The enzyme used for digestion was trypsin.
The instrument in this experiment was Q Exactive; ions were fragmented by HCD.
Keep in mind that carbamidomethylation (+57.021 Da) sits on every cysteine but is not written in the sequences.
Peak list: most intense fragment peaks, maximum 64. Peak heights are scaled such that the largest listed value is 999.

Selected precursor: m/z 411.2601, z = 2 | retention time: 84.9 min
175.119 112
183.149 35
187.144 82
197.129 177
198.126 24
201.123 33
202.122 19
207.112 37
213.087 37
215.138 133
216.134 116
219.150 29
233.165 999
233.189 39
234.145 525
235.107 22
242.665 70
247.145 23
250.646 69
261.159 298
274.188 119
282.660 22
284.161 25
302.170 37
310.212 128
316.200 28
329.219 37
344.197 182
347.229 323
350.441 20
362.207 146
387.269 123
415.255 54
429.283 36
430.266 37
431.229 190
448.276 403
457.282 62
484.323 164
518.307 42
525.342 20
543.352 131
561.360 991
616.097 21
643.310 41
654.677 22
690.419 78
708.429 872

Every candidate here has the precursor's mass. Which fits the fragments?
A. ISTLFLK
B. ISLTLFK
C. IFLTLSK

C
b and y ion matches: 4 for A, 3 for B and 6 for C.

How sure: 0.99
Fragment ions:
234.145,y2
347.229,y3
448.276,y4
561.360,y5
708.429,y6
261.159,b2
216.134,y2-H2O
329.219,y3-H2O
430.266,y4-H2O
543.352,y5-H2O
690.419,y6-H2O
457.282,b4-H2O
233.165,a2
187.144,int. LT-CO
197.129,int. LT-H2O
201.123,int. LS
215.138,int. LT
284.161,int. TLS-H2O
302.170,int. TLS
344.197,int. FLT-H2O
362.207,int. FLT
415.255,int. LTLS